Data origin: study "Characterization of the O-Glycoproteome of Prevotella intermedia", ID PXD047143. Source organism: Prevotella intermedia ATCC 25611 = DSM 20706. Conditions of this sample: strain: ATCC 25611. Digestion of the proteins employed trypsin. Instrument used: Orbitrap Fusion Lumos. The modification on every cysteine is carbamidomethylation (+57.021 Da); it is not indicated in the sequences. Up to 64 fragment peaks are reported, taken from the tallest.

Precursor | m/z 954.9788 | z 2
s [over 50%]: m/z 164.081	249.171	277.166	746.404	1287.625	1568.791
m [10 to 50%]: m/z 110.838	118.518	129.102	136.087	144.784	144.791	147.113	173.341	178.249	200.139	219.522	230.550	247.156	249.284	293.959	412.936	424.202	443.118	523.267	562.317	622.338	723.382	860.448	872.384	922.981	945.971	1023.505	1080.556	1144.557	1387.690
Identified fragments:
147.113  y1 +K
562.317  y6
746.404  y8 +PS
860.448  y9 +N
1023.505  y10 +Y
1287.625  y12 +TY
164.081  b1 +[Delta:H(2)C(2)]-H
277.166  b2 +I
424.202  b3 +M[Oxidation]
523.267  b4 +V
622.338  b5 +V
723.382  b6 +T
129.102  y1-H2O
1568.791  y15-CH4SO
136.087  a1
249.171  a2
922.981  prec-CH4SO²⁺
945.971  prec-H2O²⁺
Possible peptides:
1) [Delta:H(2)C(2)]-HIM[Oxidation]VVTYYNPSSGTGIK, probability 85%
Modifications: an acetaldehyde adduct on the N-terminus and oxidation on M3
Error: -1.1 ppm
Share of listed intensity explained: 67%
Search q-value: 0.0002
Residues whose order the peaks leave open: P10-S11, S12-I16